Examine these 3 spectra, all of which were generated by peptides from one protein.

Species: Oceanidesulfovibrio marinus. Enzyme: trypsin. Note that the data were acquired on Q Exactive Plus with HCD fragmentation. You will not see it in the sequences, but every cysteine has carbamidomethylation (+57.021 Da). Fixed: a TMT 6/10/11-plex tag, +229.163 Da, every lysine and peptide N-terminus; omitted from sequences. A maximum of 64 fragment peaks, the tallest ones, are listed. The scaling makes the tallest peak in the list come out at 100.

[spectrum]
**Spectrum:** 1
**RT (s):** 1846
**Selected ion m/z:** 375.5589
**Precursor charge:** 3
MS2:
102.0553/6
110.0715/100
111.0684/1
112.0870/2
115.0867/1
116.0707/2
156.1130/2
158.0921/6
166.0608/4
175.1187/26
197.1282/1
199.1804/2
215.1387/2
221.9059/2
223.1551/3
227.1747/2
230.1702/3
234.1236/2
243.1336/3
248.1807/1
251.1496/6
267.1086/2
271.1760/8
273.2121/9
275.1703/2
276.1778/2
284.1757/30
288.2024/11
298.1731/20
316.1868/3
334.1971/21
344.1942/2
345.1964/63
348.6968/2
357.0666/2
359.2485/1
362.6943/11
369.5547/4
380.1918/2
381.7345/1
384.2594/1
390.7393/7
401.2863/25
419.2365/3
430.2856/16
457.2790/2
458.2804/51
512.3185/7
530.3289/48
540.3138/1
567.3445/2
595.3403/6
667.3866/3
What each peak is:
ion	m/z
y1 +R	175.1187
y2 +L	288.2024
y3 +L	401.2863
y4 +E	530.3289
y5 +H	667.3866
y5^2	334.1971
y6^2 +L	390.7393
b1 +D	345.1964
b2 +L	458.2804
b3 +H	595.3403
b3^2	298.1731
b4^2 +E	362.6943
b5^2 +L	419.2365
y1-NH3	158.0921
y2-NH3	271.1760
y3-NH3	384.2594
y4-H2O	512.3185
y6-H2O^2	381.7345
a2	430.2856
a3	567.3445
precursor-H2O^3	369.5547
int LL-CO	199.1804
int EL-CO	215.1387
int LH-CO	223.1551
int LL	227.1747
int EL	243.1336
int LH	251.1496
int HE	267.1086
int LHE	380.1918
imm E	102.0553
imm H	110.0715
imm R-NH3	112.0870
whole tag	230.1702
Best match: DLHELLR
Confidence: confident, 99%
Lower-ranked matches: none close

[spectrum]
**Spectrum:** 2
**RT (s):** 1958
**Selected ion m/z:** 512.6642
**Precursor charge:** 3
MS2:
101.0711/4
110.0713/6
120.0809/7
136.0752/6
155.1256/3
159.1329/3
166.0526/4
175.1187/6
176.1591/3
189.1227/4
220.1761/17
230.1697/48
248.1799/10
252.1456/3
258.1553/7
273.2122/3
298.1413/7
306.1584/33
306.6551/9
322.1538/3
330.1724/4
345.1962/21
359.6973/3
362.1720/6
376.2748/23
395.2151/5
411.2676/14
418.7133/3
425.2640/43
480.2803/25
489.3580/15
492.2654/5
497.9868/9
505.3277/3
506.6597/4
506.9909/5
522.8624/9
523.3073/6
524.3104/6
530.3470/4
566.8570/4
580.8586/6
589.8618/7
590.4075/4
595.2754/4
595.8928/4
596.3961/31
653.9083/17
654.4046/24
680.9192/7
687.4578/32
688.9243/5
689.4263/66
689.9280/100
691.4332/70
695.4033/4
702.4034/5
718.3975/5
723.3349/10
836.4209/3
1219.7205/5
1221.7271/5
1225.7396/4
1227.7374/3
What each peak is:
ion	m/z
y1 +K	376.2748
y2 +L	489.3580
y3 +T	590.4075
y4 +P	687.4578
y5^2 +K	522.8624
y6^2 +F	596.3961
b1 +D	345.1962
b2 +F	492.2654
b3^2 +K	425.2640
b5^2 +PT	524.3104
b6^2 +L	580.8586
precursor-H2O^3	506.6597
precursor-NH3^3	506.9909
imm F	120.0809
whole tag	230.1697
Best match: DFKPTLK
Confidence: confident, 99%
Lower-ranked matches: none close

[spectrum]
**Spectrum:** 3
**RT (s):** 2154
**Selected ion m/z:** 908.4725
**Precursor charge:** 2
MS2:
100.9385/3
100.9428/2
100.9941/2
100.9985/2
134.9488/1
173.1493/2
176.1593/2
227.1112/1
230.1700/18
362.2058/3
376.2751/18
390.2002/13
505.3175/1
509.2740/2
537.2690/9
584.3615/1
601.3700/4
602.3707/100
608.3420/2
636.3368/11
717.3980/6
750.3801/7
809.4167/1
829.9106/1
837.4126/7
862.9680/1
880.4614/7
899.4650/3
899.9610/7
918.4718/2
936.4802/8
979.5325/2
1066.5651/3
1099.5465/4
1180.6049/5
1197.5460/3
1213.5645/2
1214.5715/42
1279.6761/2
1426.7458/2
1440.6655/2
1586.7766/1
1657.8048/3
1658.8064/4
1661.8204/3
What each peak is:
ion	m/z
y1 +K	376.2751
y2 +E	505.3175
y3 +P	602.3707
y4 +D	717.3980
y5 +Y	880.4614
y6 +V	979.5325
y7 +S	1066.5651
y8 +N	1180.6049
y9 +V	1279.6761
y10 +F	1426.7458
b1 +C	390.2002
b2 +F	537.2690
b3 +V	636.3368
b4 +N	750.3801
b5 +S	837.4126
b6 +V	936.4802
b7 +Y	1099.5465
b8 +D	1214.5715
b10 +PE	1440.6655
y3-H2O	584.3615
b6-H2O	918.4718
b8-NH3	1197.5460
a1	362.2058
a2	509.2740
a3	608.3420
a5	809.4167
precursor-H2O^2	899.4650
precursor-NH3^2	899.9610
whole tag	230.1700
Best match: CFVNSVYDPEK
Confidence: confident, 99%
Lower-ranked matches: none close

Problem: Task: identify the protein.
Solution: Adenylyl-sulfate reductase subunit alpha (DQK91_00230, A0A6P1ZPA3).

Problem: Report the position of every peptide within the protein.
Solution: DFKPTLK (495-501), DLHELLR (587-593), CFVNSVYDPEK (638-648).

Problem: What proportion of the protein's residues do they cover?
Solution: The peptides include 25 of the 664 residues of the protein (4%).